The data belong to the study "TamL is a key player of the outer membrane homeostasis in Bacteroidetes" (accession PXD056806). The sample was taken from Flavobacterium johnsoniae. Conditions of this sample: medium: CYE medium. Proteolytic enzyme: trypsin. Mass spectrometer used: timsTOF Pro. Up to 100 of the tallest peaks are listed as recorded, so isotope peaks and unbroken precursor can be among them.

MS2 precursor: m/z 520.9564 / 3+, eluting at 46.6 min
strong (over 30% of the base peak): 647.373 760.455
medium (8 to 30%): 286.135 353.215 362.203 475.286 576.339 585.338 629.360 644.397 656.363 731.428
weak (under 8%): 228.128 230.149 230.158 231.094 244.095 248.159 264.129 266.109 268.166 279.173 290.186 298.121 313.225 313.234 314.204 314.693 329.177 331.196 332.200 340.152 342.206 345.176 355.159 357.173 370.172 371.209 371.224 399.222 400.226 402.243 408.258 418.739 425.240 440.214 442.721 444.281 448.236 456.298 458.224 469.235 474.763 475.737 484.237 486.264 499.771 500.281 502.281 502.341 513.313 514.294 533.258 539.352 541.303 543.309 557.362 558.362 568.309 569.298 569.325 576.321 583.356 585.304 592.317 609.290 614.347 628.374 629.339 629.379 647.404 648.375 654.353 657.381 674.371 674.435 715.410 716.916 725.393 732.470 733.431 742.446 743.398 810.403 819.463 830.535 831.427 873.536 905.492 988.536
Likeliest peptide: TLRDVASSSSILSPK
Posterior probability: 90%
Next best: none in contention
Error: -2.9 ppm
Bonds covered: 9 of 14
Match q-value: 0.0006
Protein: Hypothetical lipoprotein (Fjoh_1435, A5FK08)
Protein's organism: Flavobacterium johnsoniae
Interpreted peaks: {"331.20": "y3", "332.20": "y3 isotope", "444.28": "y4", "469.24": "b4-NH3", "486.26": "b4", "539.35": "y5-H2O", "557.36": "y5", "568.31": "b5-NH3", "585.34": "b5", "628.37": "a6", "644.40": "y6", "656.36": "b6", "715.41": "a7", "725.39": "b7-H2O", "731.43": "y7", "743.40": "b7", "905.49": "y9"}